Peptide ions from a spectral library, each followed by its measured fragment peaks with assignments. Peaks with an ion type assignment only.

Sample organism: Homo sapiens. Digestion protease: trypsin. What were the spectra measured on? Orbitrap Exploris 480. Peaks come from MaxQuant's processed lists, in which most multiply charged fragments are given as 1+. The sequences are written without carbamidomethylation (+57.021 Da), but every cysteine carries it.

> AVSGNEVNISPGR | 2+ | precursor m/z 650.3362
1129.5583 -- 1.00 [y11]
643.3527 -- 0.81 [y6]
416.2248 -- 0.76 [y4]
742.4245 -- 0.66 [y7]
143.1177 -- 0.49 [a2]
329.1924 -- 0.37 [y3]
171.1127 -- 0.31 [b2]
871.4649 -- 0.27 [y8]
529.3101 -- 0.16 [y5]
1042.5375 -- 0.15 [y10]
388.1467 -- 0.13 [int(SGNE)]
175.1195 -- 0.13 [y1]
1111.5540 -- 0.13 [y11-H2O]
985.5103 -- 0.11 [y9]
565.2854 -- 0.09 [y11(2+)]
541.2266 -- 0.09 [b6-NH3]
412.1825 -- 0.09 [b5-NH3]
258.1456 -- 0.07 [b3]
259.1048 -- 0.07 [int(SGN)]
884.4426 -- 0.06 [b9]
297.1573 -- 0.05 [b4-H2O]
771.3720 -- 0.05 [b8]
493.2616 -- 0.05 [y9(2+)]
312.1681 -- 0.05 [y3-NH3]
Confidence in the match: 99%